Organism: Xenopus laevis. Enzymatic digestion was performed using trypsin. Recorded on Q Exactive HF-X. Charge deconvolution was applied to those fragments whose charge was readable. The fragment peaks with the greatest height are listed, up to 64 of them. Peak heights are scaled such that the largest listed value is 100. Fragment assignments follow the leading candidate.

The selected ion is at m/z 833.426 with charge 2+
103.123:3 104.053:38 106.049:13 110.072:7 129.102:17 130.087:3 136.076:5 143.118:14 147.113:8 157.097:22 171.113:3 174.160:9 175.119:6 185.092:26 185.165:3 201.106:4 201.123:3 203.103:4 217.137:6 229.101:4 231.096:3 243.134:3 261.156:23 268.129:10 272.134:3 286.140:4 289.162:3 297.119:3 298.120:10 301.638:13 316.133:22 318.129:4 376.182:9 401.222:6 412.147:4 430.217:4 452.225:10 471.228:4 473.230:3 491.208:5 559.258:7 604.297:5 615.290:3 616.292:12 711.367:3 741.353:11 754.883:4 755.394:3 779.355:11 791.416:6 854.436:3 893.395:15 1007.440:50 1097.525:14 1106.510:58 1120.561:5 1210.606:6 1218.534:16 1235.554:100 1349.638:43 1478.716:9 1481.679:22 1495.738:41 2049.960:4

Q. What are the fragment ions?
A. Imm-H = 110.072 | y1-H2O = 129.102 | y1-NH3 = 130.087 | a2 = 143.118 | y1 = 147.113 | b2 = 171.113 | y2 = 261.156 | y3 = 376.182 | y4 = 491.208 | y5 = 604.297 | y6 = 741.353 | y7 = 854.436 | y9 = 1097.525 | y10 = 1210.606 | y13-NH3 = 1478.716 | y13 = 1495.738

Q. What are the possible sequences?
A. GLPSTLNELHLDN(deam)NK
Confidence: 0.95
Close rivals: n/a

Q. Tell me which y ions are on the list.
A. y1, y2, y3, y4, y5, y6, y7, y9, y10 and y13.